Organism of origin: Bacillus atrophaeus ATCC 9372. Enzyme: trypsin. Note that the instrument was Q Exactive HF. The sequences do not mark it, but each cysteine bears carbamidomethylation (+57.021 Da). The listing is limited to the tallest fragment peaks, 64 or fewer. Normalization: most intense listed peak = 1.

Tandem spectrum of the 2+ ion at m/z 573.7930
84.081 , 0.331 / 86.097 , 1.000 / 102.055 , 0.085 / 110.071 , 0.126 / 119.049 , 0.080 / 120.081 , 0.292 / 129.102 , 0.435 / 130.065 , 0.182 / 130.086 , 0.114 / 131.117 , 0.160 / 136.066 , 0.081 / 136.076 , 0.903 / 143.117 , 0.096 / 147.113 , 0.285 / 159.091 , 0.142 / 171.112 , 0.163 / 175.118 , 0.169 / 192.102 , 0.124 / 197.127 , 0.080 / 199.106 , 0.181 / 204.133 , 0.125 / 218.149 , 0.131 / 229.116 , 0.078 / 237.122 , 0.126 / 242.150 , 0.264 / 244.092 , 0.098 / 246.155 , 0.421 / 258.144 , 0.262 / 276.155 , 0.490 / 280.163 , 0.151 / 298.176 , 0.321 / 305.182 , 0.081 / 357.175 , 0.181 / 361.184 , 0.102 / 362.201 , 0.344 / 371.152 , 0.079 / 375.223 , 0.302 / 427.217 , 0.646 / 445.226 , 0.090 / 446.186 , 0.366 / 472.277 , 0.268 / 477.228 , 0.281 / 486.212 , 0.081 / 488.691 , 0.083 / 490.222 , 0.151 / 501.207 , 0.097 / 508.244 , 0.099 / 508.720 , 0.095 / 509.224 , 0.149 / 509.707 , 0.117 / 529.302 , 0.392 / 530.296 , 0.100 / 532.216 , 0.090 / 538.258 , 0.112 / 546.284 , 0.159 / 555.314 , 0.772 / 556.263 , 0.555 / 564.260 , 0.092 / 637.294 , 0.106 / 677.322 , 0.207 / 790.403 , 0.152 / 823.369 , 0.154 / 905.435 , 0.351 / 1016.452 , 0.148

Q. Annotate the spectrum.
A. immonium L/I = 86.097 | y1-H2O+ = 129.102 | y8+ = 905.435 | immonium K-NH3 = 84.081 | y1+ = 147.113 | b2+ = 242.150 | y6+ = 677.322 | b3+ = 357.175 | y5+ = 546.284 | y7+ = 790.403 | y9-NH3+ = 1016.452 | y2+ = 218.149 | y1-NH3+ = 130.086 | y9-H2O++ = 508.244 | immonium E = 102.055

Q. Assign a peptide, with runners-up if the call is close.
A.
* IQDLMAEQAK | secure